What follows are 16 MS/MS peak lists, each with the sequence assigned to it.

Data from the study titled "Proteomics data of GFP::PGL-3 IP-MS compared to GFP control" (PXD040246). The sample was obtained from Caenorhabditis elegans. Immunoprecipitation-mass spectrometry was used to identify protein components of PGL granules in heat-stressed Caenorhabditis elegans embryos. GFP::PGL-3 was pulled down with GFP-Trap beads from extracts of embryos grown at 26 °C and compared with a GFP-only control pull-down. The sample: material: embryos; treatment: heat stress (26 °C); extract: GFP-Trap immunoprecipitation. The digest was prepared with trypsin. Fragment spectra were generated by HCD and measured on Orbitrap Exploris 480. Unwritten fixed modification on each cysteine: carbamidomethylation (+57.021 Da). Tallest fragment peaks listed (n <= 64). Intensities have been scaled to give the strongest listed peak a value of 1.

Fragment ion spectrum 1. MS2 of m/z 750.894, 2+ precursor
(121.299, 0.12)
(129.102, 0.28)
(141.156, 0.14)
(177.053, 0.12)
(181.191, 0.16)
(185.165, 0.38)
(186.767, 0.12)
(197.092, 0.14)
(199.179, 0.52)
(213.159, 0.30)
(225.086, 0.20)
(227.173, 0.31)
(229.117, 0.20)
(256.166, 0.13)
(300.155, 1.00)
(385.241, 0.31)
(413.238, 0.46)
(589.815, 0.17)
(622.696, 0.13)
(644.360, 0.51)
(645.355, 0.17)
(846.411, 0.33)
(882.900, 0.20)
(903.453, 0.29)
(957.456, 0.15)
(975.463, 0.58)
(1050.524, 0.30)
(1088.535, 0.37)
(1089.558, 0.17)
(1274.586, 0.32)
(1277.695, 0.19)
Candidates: {"LADLIESDPDTIAK": "90%"}
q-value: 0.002
Fragment ions: 644.360 is y6 | 846.411 is y8 | 975.463 is y9 | 1088.535 is y10 | 300.155 is b3 | 413.238 is b4 | 129.102 is y1-H2O | 957.456 is y9-H2O | 385.241 is a4

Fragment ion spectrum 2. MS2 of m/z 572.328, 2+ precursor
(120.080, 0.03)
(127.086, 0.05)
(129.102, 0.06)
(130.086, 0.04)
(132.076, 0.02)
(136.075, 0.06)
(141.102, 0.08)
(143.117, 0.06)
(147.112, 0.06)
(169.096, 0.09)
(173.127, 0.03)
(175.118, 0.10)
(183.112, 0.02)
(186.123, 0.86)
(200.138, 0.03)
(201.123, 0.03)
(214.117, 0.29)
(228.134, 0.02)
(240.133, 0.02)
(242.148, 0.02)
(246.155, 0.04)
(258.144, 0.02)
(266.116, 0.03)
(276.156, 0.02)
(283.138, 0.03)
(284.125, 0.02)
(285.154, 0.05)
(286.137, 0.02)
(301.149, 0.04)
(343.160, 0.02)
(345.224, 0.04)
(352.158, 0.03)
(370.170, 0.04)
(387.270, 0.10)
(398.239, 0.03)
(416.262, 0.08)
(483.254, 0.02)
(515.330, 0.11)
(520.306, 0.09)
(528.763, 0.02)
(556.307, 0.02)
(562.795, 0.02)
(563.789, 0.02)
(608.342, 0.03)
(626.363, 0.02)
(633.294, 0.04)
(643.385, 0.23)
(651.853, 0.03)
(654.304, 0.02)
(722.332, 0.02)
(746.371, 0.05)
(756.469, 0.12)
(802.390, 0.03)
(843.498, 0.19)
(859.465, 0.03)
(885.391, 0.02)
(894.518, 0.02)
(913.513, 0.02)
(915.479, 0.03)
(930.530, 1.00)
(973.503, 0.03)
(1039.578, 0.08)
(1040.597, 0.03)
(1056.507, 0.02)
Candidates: {"NVSSIQVAVAR": "99%"}
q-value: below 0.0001
Fragment ions: 175.118 is y1 | 246.155 is y2 | 345.224 is y3 | 416.262 is y4 | 515.330 is y5 | 643.385 is y6 | 756.469 is y7 | 843.498 is y8 | 930.530 is y9 | 214.117 is b2 | 301.149 is b3 | 626.363 is y6-NH3 | 913.513 is y9-NH3 | 283.138 is b3-H2O | 284.125 is b3-NH3 | 370.170 is b4-H2O | 483.254 is b5-H2O | 186.123 is a2 | 173.127 is internal SI-CO | 183.112 is internal SI-H2O | 200.138 is internal QV-CO | 201.123 is internal SI | 228.134 is internal QV | 242.148 is internal IQ | 398.239 is internal QVAV

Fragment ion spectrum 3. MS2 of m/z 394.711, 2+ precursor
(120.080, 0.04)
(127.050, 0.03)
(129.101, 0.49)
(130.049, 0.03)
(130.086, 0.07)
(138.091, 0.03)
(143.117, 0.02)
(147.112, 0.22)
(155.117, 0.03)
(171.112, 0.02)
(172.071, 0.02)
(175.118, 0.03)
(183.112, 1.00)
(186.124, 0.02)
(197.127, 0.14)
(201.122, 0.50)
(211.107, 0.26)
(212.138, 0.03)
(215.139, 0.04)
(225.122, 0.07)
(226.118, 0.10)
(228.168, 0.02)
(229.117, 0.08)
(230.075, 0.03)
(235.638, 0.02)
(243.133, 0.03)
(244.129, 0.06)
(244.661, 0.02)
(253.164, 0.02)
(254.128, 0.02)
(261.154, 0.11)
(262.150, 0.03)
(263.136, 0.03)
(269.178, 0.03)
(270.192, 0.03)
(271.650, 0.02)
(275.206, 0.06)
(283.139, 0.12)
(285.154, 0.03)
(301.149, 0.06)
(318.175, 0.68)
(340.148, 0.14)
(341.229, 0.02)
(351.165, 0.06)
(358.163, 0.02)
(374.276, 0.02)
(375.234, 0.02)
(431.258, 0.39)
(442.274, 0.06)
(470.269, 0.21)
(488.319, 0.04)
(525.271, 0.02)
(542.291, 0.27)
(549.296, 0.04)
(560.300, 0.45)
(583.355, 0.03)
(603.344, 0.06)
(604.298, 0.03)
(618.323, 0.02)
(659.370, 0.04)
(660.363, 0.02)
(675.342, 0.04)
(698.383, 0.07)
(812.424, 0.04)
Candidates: {"EVELGNK": "99%"}
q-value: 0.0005
Fragment ions: 147.112 is y1 | 261.154 is y2 | 318.175 is y3 | 431.258 is y4 | 560.300 is y5 | 659.370 is y6 | 229.117 is b2 | 358.163 is b3 | 129.101 is y1-H2O | 130.086 is y1-NH3 | 244.129 is y2-NH3 | 301.149 is y3-NH3 | 542.291 is y5-H2O | 271.650 is y5-H2O^2+ | 211.107 is b2-H2O | 340.148 is b3-H2O | 201.122 is a2 | 143.117 is internal LG-CO | 171.112 is internal LG | 172.071 is internal GN | 215.139 is internal EL-CO | 225.122 is internal EL-H2O | 243.133 is internal EL | 285.154 is internal LGN

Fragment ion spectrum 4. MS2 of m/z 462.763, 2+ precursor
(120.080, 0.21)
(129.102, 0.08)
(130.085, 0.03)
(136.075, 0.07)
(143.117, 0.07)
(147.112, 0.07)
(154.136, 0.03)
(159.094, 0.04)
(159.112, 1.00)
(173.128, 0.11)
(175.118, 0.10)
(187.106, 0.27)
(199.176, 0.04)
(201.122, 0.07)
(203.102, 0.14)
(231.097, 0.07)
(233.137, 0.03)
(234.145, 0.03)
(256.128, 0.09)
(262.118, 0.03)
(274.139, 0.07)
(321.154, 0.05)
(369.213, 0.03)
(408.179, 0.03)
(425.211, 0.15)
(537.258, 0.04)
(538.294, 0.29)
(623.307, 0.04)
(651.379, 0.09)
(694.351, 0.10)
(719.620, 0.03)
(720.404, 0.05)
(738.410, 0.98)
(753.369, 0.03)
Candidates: {"SVSLLSYR": "99%"}
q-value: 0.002
Fragment ions: 175.118 is y1 | 425.211 is y3 | 538.294 is y4 | 651.379 is y5 | 738.410 is y6 | 187.106 is b2 | 274.139 is b3 | 321.154 is y2-NH3 | 408.179 is y3-NH3 | 720.404 is y6-H2O | 256.128 is b3-H2O | 369.213 is b4-H2O | 159.112 is a2 | 173.128 is internal SL-CO | 201.122 is internal SL | 136.075 is immonium Y

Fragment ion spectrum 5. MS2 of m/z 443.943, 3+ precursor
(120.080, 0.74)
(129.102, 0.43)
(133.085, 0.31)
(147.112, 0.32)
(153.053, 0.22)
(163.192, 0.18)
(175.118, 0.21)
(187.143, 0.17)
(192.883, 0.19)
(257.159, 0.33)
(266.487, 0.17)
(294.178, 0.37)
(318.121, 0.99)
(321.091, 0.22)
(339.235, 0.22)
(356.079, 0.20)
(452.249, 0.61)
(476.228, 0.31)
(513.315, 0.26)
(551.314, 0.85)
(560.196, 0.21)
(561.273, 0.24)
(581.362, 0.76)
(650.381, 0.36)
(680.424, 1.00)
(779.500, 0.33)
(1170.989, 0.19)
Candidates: {"KPIIEVVVGTFK": "99%"}
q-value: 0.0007
Fragment ions: 147.112 is y1 | 294.178 is y2 | 452.249 is y4 | 551.314 is y5 | 650.381 is y6 | 339.235 is b3 | 581.362 is b5 | 680.424 is b6 | 779.500 is b7 | 129.102 is y1-H2O | 120.080 is immonium F

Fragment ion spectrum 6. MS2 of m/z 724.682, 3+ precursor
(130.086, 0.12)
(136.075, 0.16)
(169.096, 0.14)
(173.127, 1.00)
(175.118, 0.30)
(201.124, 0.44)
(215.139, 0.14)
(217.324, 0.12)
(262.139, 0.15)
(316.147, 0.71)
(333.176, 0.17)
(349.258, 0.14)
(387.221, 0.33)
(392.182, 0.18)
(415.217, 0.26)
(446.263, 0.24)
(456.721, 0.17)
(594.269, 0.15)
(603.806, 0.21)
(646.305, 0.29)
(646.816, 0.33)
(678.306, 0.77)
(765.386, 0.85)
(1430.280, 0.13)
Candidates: {"TVDVVTTTPAQM[+15.9949]M[+15.9949]PTASSFR": "90%"}
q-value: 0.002
Fragment ions: 175.118 is y1 | 765.386 is y7 | 456.721 is y8^2+ | 594.269 is y10^2+ | 678.306 is y12^2+ | 201.124 is b2 | 316.147 is b3 | 415.217 is b4 | 646.305 is y12-CH4SO^2+ | 173.127 is a2 | 387.221 is a4 | 169.096 is internal PA

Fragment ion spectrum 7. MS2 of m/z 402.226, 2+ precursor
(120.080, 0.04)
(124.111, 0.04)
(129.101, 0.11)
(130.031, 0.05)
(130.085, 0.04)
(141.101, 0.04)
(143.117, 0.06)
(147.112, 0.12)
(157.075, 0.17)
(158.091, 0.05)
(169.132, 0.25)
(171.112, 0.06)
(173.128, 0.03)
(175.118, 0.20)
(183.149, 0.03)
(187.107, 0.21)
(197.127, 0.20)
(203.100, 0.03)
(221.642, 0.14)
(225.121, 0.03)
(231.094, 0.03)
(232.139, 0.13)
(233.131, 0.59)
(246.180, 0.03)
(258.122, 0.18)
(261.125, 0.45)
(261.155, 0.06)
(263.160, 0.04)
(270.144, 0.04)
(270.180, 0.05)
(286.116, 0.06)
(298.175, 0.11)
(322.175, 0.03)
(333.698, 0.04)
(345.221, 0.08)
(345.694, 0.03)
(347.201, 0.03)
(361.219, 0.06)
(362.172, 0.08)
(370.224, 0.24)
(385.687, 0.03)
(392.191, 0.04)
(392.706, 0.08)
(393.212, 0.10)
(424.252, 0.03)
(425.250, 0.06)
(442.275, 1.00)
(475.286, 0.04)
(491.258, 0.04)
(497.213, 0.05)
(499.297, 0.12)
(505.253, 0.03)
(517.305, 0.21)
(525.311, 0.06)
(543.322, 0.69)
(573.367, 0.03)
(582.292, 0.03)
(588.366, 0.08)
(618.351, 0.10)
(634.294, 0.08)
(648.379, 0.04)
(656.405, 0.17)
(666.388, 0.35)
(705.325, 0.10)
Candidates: {"M[+15.9949]LTPLGR": "99%"}
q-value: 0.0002
Fragment ions: 175.118 is y1 | 232.139 is y2 | 345.221 is y3 | 442.275 is y4 | 221.642 is y4^2+ | 543.322 is y5 | 656.405 is y6 | 261.125 is b2 | 362.172 is b3 | 158.091 is y1-NH3 | 425.250 is y4-NH3 | 525.311 is y5-H2O | 263.160 is y5-H2O^2+ | 197.127 is b2-CH4SO | 298.175 is b3-CH4SO | 233.131 is a2 | 370.224 is precursor-CH4SO^2+ | 143.117 is internal LG-CO | 171.112 is internal LG

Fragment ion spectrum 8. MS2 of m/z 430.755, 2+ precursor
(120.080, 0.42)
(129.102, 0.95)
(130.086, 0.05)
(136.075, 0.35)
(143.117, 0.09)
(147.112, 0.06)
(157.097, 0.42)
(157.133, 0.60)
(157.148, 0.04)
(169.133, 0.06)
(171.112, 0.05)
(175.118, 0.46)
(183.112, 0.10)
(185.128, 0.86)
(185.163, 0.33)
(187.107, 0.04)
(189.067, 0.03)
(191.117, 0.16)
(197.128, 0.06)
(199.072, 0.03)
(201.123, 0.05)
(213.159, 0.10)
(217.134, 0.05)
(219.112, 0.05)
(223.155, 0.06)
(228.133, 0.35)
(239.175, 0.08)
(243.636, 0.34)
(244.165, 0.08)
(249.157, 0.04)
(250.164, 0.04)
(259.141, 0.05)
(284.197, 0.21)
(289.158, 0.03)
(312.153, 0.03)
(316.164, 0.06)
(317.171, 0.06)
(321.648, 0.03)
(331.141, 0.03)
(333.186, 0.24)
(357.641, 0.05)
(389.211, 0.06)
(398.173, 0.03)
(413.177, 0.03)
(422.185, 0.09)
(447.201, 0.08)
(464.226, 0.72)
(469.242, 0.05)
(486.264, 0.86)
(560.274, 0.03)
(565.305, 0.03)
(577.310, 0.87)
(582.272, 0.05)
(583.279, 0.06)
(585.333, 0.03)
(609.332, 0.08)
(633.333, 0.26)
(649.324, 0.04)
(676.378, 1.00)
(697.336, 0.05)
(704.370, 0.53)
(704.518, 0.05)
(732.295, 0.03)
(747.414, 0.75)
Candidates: {"IAVIMGTR": "99%"}
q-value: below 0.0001
Fragment ions: 175.118 is y1 | 333.186 is y3 | 464.226 is y4 | 577.310 is y5 | 289.158 is y5^2+ | 676.378 is y6 | 747.414 is y7 | 185.128 is b2 | 284.197 is b3 | 259.141 is y2-NH3 | 316.164 is y3-NH3 | 447.201 is y4-NH3 | 157.133 is a2 | 143.117 is internal AV-CO | 171.112 is internal AV | 185.163 is internal VI-CO | 189.067 is internal MG | 213.159 is internal VI

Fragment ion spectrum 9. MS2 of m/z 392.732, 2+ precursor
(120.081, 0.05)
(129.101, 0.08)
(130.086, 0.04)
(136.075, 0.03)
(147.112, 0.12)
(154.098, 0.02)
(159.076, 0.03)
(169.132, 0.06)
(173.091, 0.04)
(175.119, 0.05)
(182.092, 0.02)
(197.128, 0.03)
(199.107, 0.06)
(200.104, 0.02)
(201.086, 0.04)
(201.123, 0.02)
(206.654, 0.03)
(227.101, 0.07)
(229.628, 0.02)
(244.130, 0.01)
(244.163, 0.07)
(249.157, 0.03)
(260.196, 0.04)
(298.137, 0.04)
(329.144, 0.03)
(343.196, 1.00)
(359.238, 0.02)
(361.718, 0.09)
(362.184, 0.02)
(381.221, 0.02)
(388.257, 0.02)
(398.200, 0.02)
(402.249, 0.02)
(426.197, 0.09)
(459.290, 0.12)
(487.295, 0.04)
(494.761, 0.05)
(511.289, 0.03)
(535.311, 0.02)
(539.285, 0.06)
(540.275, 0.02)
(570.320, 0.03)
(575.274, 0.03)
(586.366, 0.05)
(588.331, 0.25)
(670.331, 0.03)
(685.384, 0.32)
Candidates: {"VPEAQLK": "99%"}
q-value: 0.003
Fragment ions: 147.112 is y1 | 260.196 is y2 | 388.257 is y3 | 459.290 is y4 | 588.331 is y5 | 685.384 is y6 | 343.196 is y6^2+ | 197.128 is b2 | 129.101 is y1-H2O | 130.086 is y1-NH3 | 570.320 is y5-H2O | 169.132 is a2 | 173.091 is internal EA-CO | 199.107 is internal PE-CO | 201.086 is internal EA | 227.101 is internal PE | 298.137 is internal PEA | 329.144 is internal EAQ | 426.197 is internal PEAQ

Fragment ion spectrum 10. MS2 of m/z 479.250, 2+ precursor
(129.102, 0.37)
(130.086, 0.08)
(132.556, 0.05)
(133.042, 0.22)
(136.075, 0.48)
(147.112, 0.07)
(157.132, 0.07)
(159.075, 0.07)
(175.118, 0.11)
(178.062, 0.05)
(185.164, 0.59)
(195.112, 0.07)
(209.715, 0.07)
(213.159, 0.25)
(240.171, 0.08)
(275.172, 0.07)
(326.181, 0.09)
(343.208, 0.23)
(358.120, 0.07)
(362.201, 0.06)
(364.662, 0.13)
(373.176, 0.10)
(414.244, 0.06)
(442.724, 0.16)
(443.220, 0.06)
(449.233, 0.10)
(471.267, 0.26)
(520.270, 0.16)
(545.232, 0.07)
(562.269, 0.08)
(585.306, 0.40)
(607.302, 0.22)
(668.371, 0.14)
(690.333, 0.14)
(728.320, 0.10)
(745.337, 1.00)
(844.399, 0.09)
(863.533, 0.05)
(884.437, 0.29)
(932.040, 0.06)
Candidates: {"LVCNGAPAR": "99%"}
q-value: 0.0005
Fragment ions: 175.118 is y1 | 343.208 is y3 | 414.244 is y4 | 471.267 is y5 | 585.306 is y6 | 745.337 is y7 | 373.176 is y7^2+ | 844.399 is y8 | 213.159 is b2 | 326.181 is y3-NH3 | 728.320 is y7-NH3 | 364.662 is y7-NH3^2+ | 185.164 is a2 | 133.042 is immonium C(cam)

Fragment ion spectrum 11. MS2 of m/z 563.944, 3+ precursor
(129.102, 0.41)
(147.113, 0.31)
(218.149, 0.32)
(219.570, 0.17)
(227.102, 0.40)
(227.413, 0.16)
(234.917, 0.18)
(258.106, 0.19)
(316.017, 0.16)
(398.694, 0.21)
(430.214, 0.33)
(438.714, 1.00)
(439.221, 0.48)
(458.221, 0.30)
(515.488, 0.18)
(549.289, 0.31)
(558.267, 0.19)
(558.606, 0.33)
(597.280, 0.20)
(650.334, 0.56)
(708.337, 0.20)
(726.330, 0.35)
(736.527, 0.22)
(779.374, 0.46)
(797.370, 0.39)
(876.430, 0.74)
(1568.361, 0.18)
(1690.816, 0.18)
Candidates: {"QEVKEEAPETTTEAK": "99%"}
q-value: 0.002
Fragment ions: 147.113 is y1 | 218.149 is y2 | 549.289 is y5 | 650.334 is y6 | 779.374 is y7 | 876.430 is y8 | 438.714 is y8^2+ | 258.106 is b2 | 129.102 is y1-H2O | 430.214 is y8-NH3^2+ | 708.337 is y13-NH3^2+ | 597.280 is b5-NH3 | 726.330 is b6-NH3 | 797.370 is b7-NH3 | 398.694 is b7-H2O^2+ | 558.267 is precursor-NH3^3+ | 227.102 is internal PE | 458.221 is internal KEEA | 558.606 is precursor-NH3^3+ 13C

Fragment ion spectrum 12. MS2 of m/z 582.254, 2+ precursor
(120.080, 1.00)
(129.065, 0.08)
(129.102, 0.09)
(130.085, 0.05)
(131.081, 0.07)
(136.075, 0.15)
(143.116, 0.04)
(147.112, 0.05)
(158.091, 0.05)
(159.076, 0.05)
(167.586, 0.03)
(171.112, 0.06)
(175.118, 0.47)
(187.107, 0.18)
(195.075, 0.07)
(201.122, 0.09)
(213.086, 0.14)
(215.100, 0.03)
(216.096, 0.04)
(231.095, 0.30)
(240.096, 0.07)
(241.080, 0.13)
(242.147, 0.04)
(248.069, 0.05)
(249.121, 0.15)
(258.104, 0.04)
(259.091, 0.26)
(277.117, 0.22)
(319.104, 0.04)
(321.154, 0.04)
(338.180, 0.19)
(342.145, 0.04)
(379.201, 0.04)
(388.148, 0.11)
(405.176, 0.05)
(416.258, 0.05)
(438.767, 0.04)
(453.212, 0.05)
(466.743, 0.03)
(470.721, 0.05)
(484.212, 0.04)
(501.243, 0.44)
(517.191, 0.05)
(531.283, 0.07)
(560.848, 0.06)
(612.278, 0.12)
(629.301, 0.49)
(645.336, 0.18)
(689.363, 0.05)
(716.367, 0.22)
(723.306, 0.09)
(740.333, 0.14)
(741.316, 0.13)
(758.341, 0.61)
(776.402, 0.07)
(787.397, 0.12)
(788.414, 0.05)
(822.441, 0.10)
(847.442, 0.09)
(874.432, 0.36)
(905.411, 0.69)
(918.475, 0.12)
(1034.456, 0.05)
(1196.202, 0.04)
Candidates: {"EEFEQYYR": "99%"}
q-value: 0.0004
Fragment ions: 175.118 is y1 | 338.180 is y2 | 501.243 is y3 | 629.301 is y4 | 758.341 is y5 | 905.411 is y6 | 453.212 is y6^2+ | 1034.456 is y7 | 259.091 is b2 | 158.091 is y1-NH3 | 321.154 is y2-NH3 | 484.212 is y3-NH3 | 612.278 is y4-NH3 | 740.333 is y5-H2O | 741.316 is y5-NH3 | 241.080 is b2-H2O | 388.148 is b3-H2O | 517.191 is b4-H2O | 231.095 is a2 | 249.121 is internal EF-CO | 277.117 is internal EF | 405.176 is internal FEQ | 120.080 is immonium F | 136.075 is immonium Y

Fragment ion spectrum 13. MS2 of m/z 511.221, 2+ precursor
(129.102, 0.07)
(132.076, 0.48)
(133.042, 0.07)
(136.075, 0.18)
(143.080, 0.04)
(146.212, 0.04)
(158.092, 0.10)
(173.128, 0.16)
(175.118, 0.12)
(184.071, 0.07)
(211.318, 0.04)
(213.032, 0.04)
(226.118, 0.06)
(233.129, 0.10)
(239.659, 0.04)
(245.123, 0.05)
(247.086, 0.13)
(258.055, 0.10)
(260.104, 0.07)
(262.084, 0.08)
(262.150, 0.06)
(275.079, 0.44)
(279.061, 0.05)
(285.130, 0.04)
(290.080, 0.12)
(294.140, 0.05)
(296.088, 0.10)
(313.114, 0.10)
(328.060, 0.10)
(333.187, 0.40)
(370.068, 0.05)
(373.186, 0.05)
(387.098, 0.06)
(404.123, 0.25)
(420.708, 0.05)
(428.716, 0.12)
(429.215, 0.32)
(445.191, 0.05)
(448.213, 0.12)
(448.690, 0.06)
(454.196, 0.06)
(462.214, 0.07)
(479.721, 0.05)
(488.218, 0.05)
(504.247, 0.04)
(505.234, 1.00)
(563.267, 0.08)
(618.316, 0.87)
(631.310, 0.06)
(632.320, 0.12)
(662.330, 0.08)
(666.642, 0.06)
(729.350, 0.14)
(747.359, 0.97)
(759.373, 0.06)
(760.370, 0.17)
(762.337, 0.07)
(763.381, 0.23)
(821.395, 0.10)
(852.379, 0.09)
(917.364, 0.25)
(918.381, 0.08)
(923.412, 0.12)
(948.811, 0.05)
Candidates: {"NCEIGDASR": "99%"}
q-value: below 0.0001
Fragment ions: 175.118 is y1 | 262.150 is y2 | 333.187 is y3 | 448.213 is y4 | 505.234 is y5 | 618.316 is y6 | 747.359 is y7 | 454.196 is y8^2+ | 275.079 is b2 | 404.123 is b3 | 158.092 is y1-NH3 | 245.123 is y2-NH3 | 729.350 is y7-H2O | 445.191 is y8-H2O^2+ | 258.055 is b2-NH3 | 387.098 is b3-NH3 | 247.086 is a2 | 262.084 is internal CE-CO | 290.080 is internal CE | 133.042 is immonium C(cam)

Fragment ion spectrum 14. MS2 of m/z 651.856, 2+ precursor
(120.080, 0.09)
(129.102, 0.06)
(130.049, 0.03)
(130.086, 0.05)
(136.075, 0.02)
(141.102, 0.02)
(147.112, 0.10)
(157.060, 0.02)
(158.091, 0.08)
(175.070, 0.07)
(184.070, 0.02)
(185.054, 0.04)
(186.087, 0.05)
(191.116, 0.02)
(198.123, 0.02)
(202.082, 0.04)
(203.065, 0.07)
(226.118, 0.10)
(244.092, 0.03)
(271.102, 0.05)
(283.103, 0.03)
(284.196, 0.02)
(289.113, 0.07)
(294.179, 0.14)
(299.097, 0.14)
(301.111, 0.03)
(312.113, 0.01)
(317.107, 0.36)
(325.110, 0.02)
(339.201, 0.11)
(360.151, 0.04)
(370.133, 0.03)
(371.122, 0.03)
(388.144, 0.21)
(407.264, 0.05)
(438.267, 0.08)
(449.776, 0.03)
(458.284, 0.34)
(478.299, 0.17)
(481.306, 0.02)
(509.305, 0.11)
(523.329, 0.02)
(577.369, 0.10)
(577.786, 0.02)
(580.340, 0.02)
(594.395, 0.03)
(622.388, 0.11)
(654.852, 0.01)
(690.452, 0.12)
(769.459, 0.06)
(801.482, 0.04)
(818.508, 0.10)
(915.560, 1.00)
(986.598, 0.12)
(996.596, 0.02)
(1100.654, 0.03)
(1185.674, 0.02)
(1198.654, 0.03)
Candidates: {"DSNAPQLVALFK": "99%"}
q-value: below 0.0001
Fragment ions: 147.112 is y1 | 294.179 is y2 | 407.264 is y3 | 478.299 is y4 | 577.369 is y5 | 690.452 is y6 | 818.508 is y7 | 915.560 is y8 | 458.284 is y8^2+ | 986.598 is y9 | 203.065 is b2 | 317.107 is b3 | 388.144 is b4 | 129.102 is y1-H2O | 130.086 is y1-NH3 | 801.482 is y7-NH3 | 449.776 is y8-NH3^2+ | 185.054 is b2-H2O | 299.097 is b3-H2O | 370.133 is b4-H2O | 371.122 is b4-NH3 | 175.070 is a2 | 289.113 is a3 | 360.151 is a4 | 158.091 is internal NA-CO | 184.070 is internal SN-H2O | 186.087 is internal NA | 198.123 is internal PQ-CO | 202.082 is internal SN | 226.118 is internal PQ | 284.196 is internal LVA | 339.201 is internal PQL | 438.267 is internal PQLV | 509.305 is internal PQLVA | 622.388 is internal PQLVAL | 120.080 is immonium F

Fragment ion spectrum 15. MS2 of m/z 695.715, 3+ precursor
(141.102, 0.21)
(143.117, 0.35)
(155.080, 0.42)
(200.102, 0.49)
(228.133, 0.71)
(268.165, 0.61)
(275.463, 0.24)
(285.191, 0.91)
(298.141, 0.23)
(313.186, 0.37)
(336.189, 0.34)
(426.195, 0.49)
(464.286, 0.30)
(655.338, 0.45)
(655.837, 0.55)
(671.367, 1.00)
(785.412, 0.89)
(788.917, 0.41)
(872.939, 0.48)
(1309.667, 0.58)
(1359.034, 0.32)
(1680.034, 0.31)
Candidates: {"AAGIPVPGIPAEQVNPEAAGVK": "90%"}
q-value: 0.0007
Fragment ions: 671.367 is y7 | 336.189 is y7^2+ | 785.412 is y8 | 1309.667 is y13 | 655.338 is y13^2+ | 788.917 is y16^2+ | 200.102 is b3 | 313.186 is b4 | 285.191 is y3-H2O | 155.080 is internal PG | 228.133 is internal QV | 268.165 is internal GIP | 426.195 is internal PAEQ | 464.286 is internal PVPGI | 655.837 is y13^2+ 13C

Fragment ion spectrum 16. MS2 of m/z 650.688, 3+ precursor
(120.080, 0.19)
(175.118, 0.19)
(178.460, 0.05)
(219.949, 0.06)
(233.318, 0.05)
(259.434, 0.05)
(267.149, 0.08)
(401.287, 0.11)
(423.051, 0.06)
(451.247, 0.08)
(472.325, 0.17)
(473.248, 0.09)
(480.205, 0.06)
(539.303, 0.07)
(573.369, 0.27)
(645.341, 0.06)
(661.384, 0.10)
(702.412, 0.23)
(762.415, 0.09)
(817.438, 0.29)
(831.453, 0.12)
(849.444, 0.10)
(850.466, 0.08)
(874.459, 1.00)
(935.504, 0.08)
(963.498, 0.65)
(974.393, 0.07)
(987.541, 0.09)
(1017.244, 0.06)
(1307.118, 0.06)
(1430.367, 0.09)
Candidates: {"FFRPLTSNIGDETAILR": "99%"}
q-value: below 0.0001
Fragment ions: 175.118 is y1 | 401.287 is y3 | 472.325 is y4 | 573.369 is y5 | 702.412 is y6 | 817.438 is y7 | 874.459 is y8 | 987.541 is y9 | 645.341 is y12^2+ | 451.247 is b3 | 661.384 is b5 | 762.415 is b6 | 963.498 is b8 | 831.453 is b7-H2O | 473.248 is b8-H2O^2+ | 267.149 is a2 | 935.504 is a8 | 120.080 is immonium F